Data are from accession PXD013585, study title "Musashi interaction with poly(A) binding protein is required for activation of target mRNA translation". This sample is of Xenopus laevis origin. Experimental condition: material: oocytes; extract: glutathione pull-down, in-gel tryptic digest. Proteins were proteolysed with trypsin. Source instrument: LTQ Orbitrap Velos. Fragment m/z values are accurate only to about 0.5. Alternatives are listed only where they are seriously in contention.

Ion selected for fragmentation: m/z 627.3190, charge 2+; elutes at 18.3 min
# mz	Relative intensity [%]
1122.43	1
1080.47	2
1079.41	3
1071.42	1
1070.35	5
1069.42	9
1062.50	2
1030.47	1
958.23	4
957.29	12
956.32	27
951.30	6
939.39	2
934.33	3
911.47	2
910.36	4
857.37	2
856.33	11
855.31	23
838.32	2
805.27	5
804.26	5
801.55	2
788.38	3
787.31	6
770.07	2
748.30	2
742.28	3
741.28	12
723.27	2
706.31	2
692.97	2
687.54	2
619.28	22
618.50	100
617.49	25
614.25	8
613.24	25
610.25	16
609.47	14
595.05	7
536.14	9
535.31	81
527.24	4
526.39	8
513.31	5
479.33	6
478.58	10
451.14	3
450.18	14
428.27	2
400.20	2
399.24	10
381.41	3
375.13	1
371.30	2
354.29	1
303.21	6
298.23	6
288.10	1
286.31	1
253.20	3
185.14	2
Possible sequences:
1. AILTNQYM(+15.99)QR (0.99)
Precursor error: +0.0 ppm
Share of listed intensity explained: 72%
Backbone bonds with an ion: 8 of 9
Measured neutral mass: 1252.623 Da
What each peak is:
ion	m/z
y2	303.21
y3	450.18
y4	613.24
y5	741.28
y6	855.31
y7	956.32
y7++	478.58
y8	1069.42
y8++	535.31
b3	298.23
b4	399.24
b5	513.31
b7	804.26
b8	951.30
b9	1079.41
y5-H2O	723.27
y8-H2O++	526.39
b7-NH3	787.31
b8-NH3	934.33
prec-H2O++	618.50
b4 isotope	400.20
y3 isotope	451.14
y4 isotope	614.25
y5 isotope	742.28
b7-NH3 isotope	788.38
y6 isotope	856.33
y7 isotope	957.29
y8 isotope	1070.35
b9 isotope	1080.47